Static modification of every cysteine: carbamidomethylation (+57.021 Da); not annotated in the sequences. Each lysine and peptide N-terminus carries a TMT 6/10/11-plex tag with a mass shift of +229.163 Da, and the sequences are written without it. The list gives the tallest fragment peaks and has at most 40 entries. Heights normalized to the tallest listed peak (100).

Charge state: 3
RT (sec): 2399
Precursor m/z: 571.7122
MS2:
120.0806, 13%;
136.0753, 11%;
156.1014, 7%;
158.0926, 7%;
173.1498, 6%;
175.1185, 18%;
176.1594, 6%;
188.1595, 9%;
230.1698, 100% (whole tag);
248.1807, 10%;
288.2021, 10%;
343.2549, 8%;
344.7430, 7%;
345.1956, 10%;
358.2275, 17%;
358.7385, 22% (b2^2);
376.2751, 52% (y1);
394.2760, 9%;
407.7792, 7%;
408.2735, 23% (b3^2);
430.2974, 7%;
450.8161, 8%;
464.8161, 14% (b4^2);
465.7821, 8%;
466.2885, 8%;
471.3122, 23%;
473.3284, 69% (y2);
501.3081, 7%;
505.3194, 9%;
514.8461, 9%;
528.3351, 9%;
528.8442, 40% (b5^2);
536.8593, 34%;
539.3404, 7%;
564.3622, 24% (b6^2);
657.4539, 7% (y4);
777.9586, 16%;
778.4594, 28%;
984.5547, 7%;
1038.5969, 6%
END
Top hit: KEVIQALPK
Certainty: very strong
Modified residues: only the fixed ones; Chemical formula: C71[13C]12H144N15[15N]3O19; Theoretical neutral mass: 1712.1169 Da; Intensity explained: 51%; Cleavages seen: 7 of 8; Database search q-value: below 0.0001

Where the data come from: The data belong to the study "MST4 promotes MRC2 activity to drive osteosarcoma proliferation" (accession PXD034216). The sample was sourced from Homo sapiens. Experimental condition: strain: SaOS-2; material: osteosarcoma cells; tmt mix: MST4 overexpression and empty vector control, three replicates each. The digesting enzyme was trypsin. For these measurements the instrument was Orbitrap Fusion and fragmentation was done by HCD.